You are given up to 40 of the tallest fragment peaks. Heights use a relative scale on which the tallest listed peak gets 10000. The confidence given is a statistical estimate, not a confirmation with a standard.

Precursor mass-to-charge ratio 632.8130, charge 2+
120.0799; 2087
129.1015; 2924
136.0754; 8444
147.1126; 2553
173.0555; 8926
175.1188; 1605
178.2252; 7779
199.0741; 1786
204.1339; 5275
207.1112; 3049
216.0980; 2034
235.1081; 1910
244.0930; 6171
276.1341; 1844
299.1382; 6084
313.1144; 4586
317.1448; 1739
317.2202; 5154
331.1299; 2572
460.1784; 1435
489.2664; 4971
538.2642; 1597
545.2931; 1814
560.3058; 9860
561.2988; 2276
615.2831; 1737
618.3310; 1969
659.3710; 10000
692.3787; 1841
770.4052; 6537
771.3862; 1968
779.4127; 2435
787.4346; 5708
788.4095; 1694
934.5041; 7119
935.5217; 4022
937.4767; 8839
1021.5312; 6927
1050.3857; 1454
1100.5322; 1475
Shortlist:
- DGASFQVAGDIGK, very high, 99%
PTMs: none
Chemical formula: C54H85N15O20
Monoisotopic mass: 1263.6095 Da
Error: +1.5 ppm
Matched intensity: 63%
Cleavages seen: 10 of 12
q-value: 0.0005
Source protein: Uncharacterized protein (I4F81_008654, A0ACC3C746)
Position in protein: 167-179
Residues the ladder does not order: D1-G2, G9-D10
Assignments:
120.0799; 2087 (Imm-F)
129.1015; 2924 (y1-H2O)
136.0754; 8444 (unassigned)
147.1126; 2553 (y1)
173.0555; 8926 (b2)
175.1188; 1605 (unassigned)
178.2252; 7779 (unassigned)
199.0741; 1786 (unassigned)
204.1339; 5275 (y2)
207.1112; 3049 (internal-SF-CO)
216.0980; 2034 (a3)
235.1081; 1910 (internal-SF)
244.0930; 6171 (b3)
276.1341; 1844 (internal-FQ)
299.1382; 6084 (unassigned)
313.1144; 4586 (b4-H2O)
317.1448; 1739 (unassigned)
317.2202; 5154 (y3)
331.1299; 2572 (b4)
460.1784; 1435 (b5-H2O)
489.2664; 4971 (y5)
538.2642; 1597 (unassigned)
545.2931; 1814 (unassigned)
560.3058; 9860 (y6)
561.2988; 2276 (unassigned)
615.2831; 1737 (unassigned)
618.3310; 1969 (unassigned)
659.3710; 10000 (y7)
692.3787; 1841 (unassigned)
770.4052; 6537 (y8-NH3)
771.3862; 1968 (unassigned)
779.4127; 2435 (unassigned)
787.4346; 5708 (y8)
788.4095; 1694 (unassigned)
934.5041; 7119 (y9)
935.5217; 4022 (unassigned)
937.4767; 8839 (unassigned)
1021.5312; 6927 (y10)
1050.3857; 1454 (unassigned)
1100.5322; 1475 (unassigned)

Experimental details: Source organism: Pyropia haitanensis. Experimental condition: material: thalli; treatment: desiccation to 5% relative water content. Protein cleavage by trypsin. Run on Orbitrap Fusion Lumos, fragmented with HCD.